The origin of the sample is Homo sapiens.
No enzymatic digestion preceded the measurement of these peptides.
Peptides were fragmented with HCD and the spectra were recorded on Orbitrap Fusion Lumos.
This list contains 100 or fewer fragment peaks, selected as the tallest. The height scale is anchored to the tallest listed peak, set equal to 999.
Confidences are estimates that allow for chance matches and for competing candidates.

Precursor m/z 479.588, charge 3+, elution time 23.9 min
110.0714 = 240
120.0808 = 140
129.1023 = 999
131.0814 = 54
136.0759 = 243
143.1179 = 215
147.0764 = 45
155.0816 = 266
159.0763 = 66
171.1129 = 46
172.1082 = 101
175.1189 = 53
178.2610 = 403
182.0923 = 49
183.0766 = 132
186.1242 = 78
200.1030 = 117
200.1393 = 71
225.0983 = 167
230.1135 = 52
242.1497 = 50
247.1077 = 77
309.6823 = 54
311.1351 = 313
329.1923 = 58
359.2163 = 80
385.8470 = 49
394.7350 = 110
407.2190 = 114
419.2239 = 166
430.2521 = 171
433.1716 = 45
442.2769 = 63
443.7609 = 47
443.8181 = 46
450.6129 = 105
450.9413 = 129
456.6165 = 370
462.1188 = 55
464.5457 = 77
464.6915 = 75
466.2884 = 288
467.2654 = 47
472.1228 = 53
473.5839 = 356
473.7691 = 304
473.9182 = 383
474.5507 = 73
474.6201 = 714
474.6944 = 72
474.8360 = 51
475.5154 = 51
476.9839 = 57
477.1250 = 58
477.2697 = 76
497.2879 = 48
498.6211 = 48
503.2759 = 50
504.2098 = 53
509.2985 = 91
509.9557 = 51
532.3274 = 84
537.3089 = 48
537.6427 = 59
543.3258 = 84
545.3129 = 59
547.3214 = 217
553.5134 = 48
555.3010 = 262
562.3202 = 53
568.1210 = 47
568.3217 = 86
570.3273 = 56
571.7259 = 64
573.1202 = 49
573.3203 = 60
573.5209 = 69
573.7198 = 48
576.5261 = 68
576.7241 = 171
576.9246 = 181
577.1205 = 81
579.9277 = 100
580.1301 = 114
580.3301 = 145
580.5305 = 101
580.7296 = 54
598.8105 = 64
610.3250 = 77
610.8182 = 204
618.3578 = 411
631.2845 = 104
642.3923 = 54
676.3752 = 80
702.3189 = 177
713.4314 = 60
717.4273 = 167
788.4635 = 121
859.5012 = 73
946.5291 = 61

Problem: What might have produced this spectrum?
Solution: QAQYSAAVAKGKSAG
Reliability: 99%

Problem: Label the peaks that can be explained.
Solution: y7 at 618.3578 | precursor-H2O^3+ M+1 at 473.9182 | precursor-H2O^3+ at 473.5839 | b3-NH3 at 311.1351 | y11^2+ at 473.7691 | y12^2+ at 555.3010 | Imm-Y at 136.0759 | y6 at 547.3214 | y13-NH3^2+ at 610.8182 | b7-H2O at 702.3189 | y10^2+ at 430.2521 | y8 at 717.4273 | y5 at 419.2239 | b2-NH3 at 183.0766 | y9 at 788.4635 | b2 at 200.1030 | y9^2+ at 394.7350 | b6-H2O at 631.2845 | a2 at 172.1082 | y8^2+ at 359.2163 | y13-H2O^2+ at 610.3250 | y10 at 859.5012 | y11 at 946.5291 | y7^2+ at 309.6823 | int(SAA) at 230.1135 | int(AAV) at 242.1497 | b2-H2O at 182.0923 | y2 at 147.0764